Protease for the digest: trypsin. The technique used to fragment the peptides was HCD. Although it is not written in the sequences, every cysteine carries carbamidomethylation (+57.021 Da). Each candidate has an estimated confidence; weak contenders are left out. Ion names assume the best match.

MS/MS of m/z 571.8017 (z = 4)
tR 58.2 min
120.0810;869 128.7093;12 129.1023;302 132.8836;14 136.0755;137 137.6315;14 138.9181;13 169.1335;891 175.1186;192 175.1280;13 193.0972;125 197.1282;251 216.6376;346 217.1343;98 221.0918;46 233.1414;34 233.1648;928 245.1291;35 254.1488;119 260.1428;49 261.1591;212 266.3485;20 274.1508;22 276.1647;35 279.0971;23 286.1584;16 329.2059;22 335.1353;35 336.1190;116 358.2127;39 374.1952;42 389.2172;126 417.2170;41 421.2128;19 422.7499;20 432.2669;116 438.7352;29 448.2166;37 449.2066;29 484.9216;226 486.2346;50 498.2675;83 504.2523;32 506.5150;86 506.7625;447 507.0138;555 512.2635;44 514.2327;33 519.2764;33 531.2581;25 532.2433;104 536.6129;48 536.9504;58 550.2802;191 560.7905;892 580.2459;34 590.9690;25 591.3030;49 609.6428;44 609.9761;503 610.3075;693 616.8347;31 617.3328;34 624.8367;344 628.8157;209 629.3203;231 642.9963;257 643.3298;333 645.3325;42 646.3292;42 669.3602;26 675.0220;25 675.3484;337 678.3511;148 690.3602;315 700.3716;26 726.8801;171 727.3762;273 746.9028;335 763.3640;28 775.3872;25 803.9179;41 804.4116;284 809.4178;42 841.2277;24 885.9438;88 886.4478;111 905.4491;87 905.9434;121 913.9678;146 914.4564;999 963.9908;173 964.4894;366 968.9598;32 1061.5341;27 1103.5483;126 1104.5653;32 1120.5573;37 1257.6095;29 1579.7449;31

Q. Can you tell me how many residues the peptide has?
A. It has 19 residues.

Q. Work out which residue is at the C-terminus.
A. It is arginine (R).

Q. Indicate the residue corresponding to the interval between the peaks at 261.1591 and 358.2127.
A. The peaks are 97.0536 apart, matching proline (P) with residue mass 97.0528.

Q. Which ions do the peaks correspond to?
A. y1 +R 175.1186; y3 +TR 432.2669; y3 2+ 216.6376; y4 2+ +D 274.1508; y6 +SE 763.3640; y7 2+ +L 438.7352; y8 2+ +F 512.2635; y9 2+ +P 560.7905; y9 3+ 374.1952; y10 2+ +K 624.8367; y11 2+ +M 690.3602; y12 2+ +L 746.9028; y12 3+ 498.2675; y13 2+ +N(deam) 804.4116; y13 3+ 536.6129; y14 2+ +Y 885.9438; y14 3+ 590.9690; y15 2+ +G 914.4564; y15 3+ 609.9761; y16 2+ +V 963.9908; y16 3+ 642.9963; y17 3+ +P 675.3484; y17 4+ 506.7625; b2 +LF 261.1591; b3 +P 358.2127; y9-NH3 1103.5483; y15-H2O 2+ 905.4491; y15-NH3 2+ 905.9434; a2 233.1648; int PV-CO 169.1335; int GY-CO 193.0972; int PV 197.1282; int FP-CO 217.1343; int GY 221.0918; int FP 245.1291; int PVG 254.1488; int MK 260.1428; int YN(deam) 279.0971; int GYN(deam) 336.1190; int PVGYN(deam) 532.2433; immonium F 120.0810; immonium Y 136.0755; y17 4+ iso1 507.0138; y13 3+ iso1 536.9504; y14 3+ iso1 591.3030; y15 3+ iso1 610.3075; y16 3+ iso1 643.3298; y14 2+ iso1 886.4478; y16 2+ iso1 964.4894

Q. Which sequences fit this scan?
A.
#1 LFPVGYN(deam)LMKPFLSEDTRR: confident, 99%